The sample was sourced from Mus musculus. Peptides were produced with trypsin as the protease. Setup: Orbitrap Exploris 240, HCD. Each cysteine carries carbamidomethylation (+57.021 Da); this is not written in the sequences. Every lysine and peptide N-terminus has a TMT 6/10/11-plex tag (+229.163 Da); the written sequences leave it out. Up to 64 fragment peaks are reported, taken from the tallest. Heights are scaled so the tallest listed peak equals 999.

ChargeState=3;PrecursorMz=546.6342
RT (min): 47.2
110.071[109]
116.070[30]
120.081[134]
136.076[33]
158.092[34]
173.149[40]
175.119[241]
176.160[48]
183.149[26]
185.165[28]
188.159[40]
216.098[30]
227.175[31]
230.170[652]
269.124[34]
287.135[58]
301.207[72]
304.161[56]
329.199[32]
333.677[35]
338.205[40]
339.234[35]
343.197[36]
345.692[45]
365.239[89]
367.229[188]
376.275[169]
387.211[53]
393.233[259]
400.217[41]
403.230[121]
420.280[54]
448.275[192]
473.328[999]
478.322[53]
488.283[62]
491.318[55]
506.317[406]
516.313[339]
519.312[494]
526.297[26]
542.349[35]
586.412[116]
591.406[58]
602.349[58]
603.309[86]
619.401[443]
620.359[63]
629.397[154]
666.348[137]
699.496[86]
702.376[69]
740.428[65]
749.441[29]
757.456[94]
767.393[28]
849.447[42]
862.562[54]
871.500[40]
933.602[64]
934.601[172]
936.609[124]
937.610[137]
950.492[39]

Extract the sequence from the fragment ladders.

Precursor neutral mass is 1636.881 Da (m/z 546.6342, charge state 3+).

y series, C-terminal residue first, counted from water plus a proton (19.018):
y1 175.119: +156.101 = R
y2 304.161: +129.042 = E
y3 403.230: +99.069 = V
y4 516.313: +113.083 = L/I
y5 629.397: +113.084 = L/I
y6 757.456: +128.059 = Q
y7 871.500: +114.044 = N
From the final y ion to the whole peptide (MH+): 766.39 = residues left unassigned

Beginning at a proton (1.007), read the b ions from the N-terminus:
b1 301.207: +300.200 = A with the terminal +229.16
b2 448.275: +147.068 = F
b3 519.312: +71.037 = A
b4 666.348: +147.036 = M(+15.99)
b5 767.393: +101.045 = T

The peptide in the match is AFAM[Oxidation]TNQILVER, at 1636.881 Da by calculation. The ladders do not distinguish L from I.

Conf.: near certain, 99%
Peak annotations: 120.081 imm(F), 158.092 y1-NH3, 175.119 y1, 230.170 intact tag, 287.135 y2-NH3, 301.207 b1, 304.161 y2, 403.230 y3, 420.280 a2, 448.275 b2, 491.318 a3, 516.313 y4, 519.312 b3, 602.349 b4-CH4SO, 629.397 y5, 666.348 b4, 740.428 y6-NH3, 757.456 y6, 767.393 b5, 871.500 y7